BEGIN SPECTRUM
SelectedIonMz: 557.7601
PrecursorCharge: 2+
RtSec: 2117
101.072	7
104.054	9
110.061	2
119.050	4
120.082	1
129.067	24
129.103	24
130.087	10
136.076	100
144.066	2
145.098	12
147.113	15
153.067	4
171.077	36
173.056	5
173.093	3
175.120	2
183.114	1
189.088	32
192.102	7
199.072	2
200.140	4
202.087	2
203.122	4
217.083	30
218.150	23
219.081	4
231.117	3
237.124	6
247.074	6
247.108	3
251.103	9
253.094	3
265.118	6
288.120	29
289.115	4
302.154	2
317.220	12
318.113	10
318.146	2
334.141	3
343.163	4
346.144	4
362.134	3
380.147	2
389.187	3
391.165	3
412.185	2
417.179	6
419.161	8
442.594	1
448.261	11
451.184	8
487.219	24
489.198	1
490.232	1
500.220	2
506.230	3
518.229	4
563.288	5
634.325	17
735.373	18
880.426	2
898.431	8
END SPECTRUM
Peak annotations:
147.11	y1 +K
218.15	y2 +A
317.22	y3 +V
448.26	y4 +M
563.29	y5 +D
634.33	y6 +A
735.37	y7 +T
898.43	y8 +Y
217.08	b2 +TD
380.15	b3 +Y
129.10	y1-H2O
130.09	y1-NH3
200.14	y2-H2O
880.43	y8-H2O
199.07	b2-H2O
362.13	b3-H2O
189.09	a2
145.10	internal TA-CO
173.09	internal TA
203.12	internal MV-CO
219.08	internal DM-CO
231.12	internal MV
237.12	internal YT-CO
247.07	internal DM
247.11	internal YT-H2O
265.12	internal YT
288.12	internal TAD
302.15	internal MVA
318.11	internal ADM
346.14	internal DMV
417.18	internal ADMV
419.16	internal TADM
451.18	internal DYTA
104.05	imm M
136.08	imm Y
Likeliest peptide: TDYTADMVAK
ID confidence: very high, 99%
Monoisotopic mass: 1113.5012 Da | Matched intensity: 72% | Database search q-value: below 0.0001

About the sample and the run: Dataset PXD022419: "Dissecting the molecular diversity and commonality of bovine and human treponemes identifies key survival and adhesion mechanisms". Sample details: material: cell pellet. For digestion, trypsin was used. Acquisition was done on Q Exactive.